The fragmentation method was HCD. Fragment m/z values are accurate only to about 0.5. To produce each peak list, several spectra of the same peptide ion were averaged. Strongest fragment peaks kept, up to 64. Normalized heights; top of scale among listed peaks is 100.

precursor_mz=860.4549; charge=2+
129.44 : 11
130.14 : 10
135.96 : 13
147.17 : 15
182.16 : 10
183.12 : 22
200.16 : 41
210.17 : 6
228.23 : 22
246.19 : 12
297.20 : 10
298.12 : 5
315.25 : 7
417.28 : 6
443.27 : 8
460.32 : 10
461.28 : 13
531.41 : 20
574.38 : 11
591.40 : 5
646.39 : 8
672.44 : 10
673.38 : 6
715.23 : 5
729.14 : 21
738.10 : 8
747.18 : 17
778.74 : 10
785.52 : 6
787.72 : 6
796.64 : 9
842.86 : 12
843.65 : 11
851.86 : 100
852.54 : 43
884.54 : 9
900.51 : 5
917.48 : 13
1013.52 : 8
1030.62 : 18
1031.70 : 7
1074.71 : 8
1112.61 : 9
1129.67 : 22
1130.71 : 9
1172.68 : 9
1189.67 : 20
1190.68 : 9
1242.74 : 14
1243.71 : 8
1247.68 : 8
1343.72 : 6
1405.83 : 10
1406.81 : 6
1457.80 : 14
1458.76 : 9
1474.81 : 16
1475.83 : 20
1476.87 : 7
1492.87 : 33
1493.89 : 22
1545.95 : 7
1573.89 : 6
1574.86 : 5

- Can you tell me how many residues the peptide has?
  Number of residues: 15.

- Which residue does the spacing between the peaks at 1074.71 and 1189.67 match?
  Between the peaks lies a gap of 114.96, matching aspartate (D), for which the residue mass is 115.03.

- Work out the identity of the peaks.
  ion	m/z
y1 +K	147.17
y2 +V	246.19
y4 +GN	417.28
y5 +N	531.41
y6 +D	646.39
y8 +RD	917.48
y9 +I	1030.62
y10 +V	1129.67
y11 +L	1242.74
y12 +Y	1405.83
y13 +S	1492.87
y13++	747.18
y14++ +V	796.64
b2 +QV	228.23
b3 +S	315.25
b5 +YL	591.40
b9	1074.71
b10 +D	1189.67
b13 +NGN	1474.81
y1-NH3	130.14
y8-NH3	900.51
y9-NH3	1013.52
y10-NH3	1112.61
y13-NH3	1475.83
b2-H2O	210.17
b3-H2O	297.20
b4-H2O	460.32
b4-NH3	461.28
b5-NH3	574.38
b6-H2O	672.44
b7-H2O	785.52
b10-NH3	1172.68
b12-NH3	1343.72
b13-NH3	1457.80
a2	200.16
a14	1545.95
parent-H2O++	851.86
y9 isotope	1031.70
y10 isotope	1130.71
b10 isotope	1190.68
y11 isotope	1243.71
y12 isotope	1406.81
b13-NH3 isotope	1458.76
y13-NH3 isotope	1476.87
y13 isotope	1493.89

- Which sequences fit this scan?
  QVSYLVIRDDNGNVK
ID confidence: very high, 99%